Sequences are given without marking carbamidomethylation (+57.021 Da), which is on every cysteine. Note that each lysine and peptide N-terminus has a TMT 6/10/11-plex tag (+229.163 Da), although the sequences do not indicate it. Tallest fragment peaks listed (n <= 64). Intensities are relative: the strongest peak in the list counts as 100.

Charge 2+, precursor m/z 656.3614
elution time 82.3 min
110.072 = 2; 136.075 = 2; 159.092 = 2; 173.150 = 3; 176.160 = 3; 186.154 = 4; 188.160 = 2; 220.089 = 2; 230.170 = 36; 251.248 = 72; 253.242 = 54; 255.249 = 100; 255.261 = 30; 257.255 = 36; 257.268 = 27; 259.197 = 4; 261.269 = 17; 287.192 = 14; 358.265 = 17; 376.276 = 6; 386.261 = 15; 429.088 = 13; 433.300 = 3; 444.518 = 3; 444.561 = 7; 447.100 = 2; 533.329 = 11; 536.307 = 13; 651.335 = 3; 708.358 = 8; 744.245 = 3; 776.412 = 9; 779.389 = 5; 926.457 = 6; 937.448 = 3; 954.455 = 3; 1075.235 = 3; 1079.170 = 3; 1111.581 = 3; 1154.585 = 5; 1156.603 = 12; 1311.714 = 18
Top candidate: GVFAGDCK (0.99)
Modifications: only the fixed ones
Elemental formula: C52[13C]8H96N12[15N]2O16S
Monoisotopic mass: 1310.7059 Da
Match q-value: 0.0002
Precursor neutral mass: 1310.708 Da
Fragment assignments: 230.170 = tag ion | 1311.714 = p | 358.265 = a2 | 386.261 = b2 | 287.192 = b1 | 536.307 = y2 | 533.329 = b3 | 776.412 = b6 | 708.358 = y4 | 926.457 = y6 | 376.276 = y1 | 779.389 = y5 | 259.197 = a1 | 651.335 = y3

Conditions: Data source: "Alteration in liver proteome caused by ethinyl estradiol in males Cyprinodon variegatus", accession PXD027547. The biological material was derived from Cyprinodon variegatus. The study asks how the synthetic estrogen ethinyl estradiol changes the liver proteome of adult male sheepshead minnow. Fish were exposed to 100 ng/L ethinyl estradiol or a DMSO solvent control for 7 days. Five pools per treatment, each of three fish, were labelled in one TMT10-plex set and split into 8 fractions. Protein digestion was performed with trypsin. The instrument was LTQ Orbitrap Elite.